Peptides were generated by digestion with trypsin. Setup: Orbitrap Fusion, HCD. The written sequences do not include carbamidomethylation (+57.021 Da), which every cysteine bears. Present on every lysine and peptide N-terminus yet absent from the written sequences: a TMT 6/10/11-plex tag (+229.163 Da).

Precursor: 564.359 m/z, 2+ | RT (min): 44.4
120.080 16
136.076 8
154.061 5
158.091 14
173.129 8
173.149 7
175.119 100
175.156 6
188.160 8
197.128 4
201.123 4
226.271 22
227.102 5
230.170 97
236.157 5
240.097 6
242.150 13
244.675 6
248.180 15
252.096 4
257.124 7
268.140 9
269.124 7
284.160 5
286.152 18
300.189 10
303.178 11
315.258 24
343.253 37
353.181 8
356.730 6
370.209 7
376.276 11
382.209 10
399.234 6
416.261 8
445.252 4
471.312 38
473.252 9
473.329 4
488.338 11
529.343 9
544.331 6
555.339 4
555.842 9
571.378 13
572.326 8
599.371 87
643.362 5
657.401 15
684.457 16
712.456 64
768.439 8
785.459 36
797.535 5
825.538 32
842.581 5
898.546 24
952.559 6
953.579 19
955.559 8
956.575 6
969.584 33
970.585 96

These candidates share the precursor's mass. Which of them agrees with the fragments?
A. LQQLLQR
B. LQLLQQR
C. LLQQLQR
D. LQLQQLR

Candidate A, LQQLLQR.

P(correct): 0.95
Fragment ions: y(1)-NH3 158.091 | y(1) 175.119 | cleaved tag 230.170 | int QL 242.150 | int QQ 257.124 | y(2)-NH3 286.152 | y(2) 303.178 | a(1) 315.258 | b(1) 343.253 | int QQL 370.209 | y(3)-NH3 399.234 | y(3) 416.261 | b(2) 471.312 | y(4) 529.343 | p-NH3 2+ 555.842 | a(3) 571.378 | b(3) 599.371 | y(5) 657.401 | a(4) 684.457 | b(4) 712.456 | y(6)-NH3 768.439 | y(6) 785.459 | b(5) 825.538